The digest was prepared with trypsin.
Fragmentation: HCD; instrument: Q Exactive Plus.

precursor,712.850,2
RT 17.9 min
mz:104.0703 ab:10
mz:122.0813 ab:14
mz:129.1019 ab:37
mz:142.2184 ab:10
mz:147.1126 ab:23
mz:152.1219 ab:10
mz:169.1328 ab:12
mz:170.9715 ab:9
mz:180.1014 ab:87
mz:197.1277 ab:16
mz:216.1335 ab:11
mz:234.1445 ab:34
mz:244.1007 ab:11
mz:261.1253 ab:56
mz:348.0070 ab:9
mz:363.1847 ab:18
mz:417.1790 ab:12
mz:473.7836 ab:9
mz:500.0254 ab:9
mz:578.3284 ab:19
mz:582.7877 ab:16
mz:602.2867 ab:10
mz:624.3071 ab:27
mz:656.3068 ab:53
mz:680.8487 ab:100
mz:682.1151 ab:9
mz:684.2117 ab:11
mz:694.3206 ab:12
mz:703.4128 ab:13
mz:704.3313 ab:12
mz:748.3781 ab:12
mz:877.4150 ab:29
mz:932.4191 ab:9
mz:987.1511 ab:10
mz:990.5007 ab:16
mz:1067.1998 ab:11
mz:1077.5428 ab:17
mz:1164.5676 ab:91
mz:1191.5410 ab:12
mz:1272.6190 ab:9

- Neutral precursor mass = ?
  A neutral mass of 1423.685 Da follows from (m/z − 1.00728) × 2.

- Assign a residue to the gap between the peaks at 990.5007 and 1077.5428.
  The observed gap, 87.0421, agrees with the residue mass of serine (S), 87.0320.

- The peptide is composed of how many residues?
  12 amino acid residues.

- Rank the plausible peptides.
  IM[Oxidation]SSIEQKEESK - almost certain

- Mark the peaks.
  129.1019 is y_1-H2O, 147.1126 is y_1, 197.1277 is b_2-CH4SO, 216.1335 is y_2-H2O, 234.1445 is y_2, 261.1253 is b_2, 363.1847 is y_3, 417.1790 is b_4-H2O, 582.7877 is y_10++, 624.3071 is y_11-CH4SO++, 656.3068 is y_11++, 680.8487 is precursor-CH4SO++, 704.3313 is precursor-NH3++, 748.3781 is y_6, 877.4150 is y_7, 990.5007 is y_8, 1077.5428 is y_9, 1164.5676 is y_10, 1191.5410 is b_10